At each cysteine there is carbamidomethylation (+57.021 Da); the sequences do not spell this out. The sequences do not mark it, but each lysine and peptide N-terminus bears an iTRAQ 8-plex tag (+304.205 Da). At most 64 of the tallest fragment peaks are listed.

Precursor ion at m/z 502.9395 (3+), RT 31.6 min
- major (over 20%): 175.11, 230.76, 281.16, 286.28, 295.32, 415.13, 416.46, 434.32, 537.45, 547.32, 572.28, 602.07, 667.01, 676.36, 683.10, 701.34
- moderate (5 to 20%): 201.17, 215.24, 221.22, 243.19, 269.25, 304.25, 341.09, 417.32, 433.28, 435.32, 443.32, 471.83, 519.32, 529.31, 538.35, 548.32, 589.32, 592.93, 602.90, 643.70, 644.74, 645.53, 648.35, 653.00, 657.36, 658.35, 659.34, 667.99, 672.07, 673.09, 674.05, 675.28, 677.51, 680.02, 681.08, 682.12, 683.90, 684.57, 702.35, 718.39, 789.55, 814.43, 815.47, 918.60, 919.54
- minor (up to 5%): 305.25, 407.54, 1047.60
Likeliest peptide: ELEIEERER 0.99
Modifications: only the fixed ones
Theoretical neutral mass: 1505.7992 Da
Mass error: -1.7 ppm
Matched intensity: 64%
Source protein: Eukaryotic translation initiation factor 3 subunit A (Eif3a, Q1JU68)
Position in protein: 862-870
Measured neutral mass: 1505.797 Da
Interpreted peaks: y1 at 175.11, y2 at 304.25, y3^2+ at 230.76, y4 at 589.32, y4^2+ at 295.32, y5 at 718.39, y6^2+ at 416.46, y8^2+ at 537.45, b1 at 434.32, b2 at 547.32, b3 at 676.36, b4 at 789.55, b5 at 918.60, b6 at 1047.60, b7^2+ at 602.07, b8^2+ at 667.01, y3-NH3 at 443.32, y4-NH3 at 572.28, y5-NH3 at 701.34, y6-NH3 at 814.43, y7-H2O^2+ at 471.83, b2-H2O at 529.31, a2 at 519.32, a3 at 648.35, b1 13C at 435.32, b2 13C at 548.32, b3 13C at 677.51, y5-NH3 13C at 702.35, y6-NH3 13C at 815.47, b5 13C at 919.54

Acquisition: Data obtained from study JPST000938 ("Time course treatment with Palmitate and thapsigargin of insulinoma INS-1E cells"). Organism(s): Rattus rattus. Recorded for this sample: material: INS-1E insulinoma cells; strain: INS-1E. Protease used: trypsin. Instrument: LTQ Orbitrap Velos; fragmentation: CID. The fragment scans are low resolution (about ±0.5 m/z).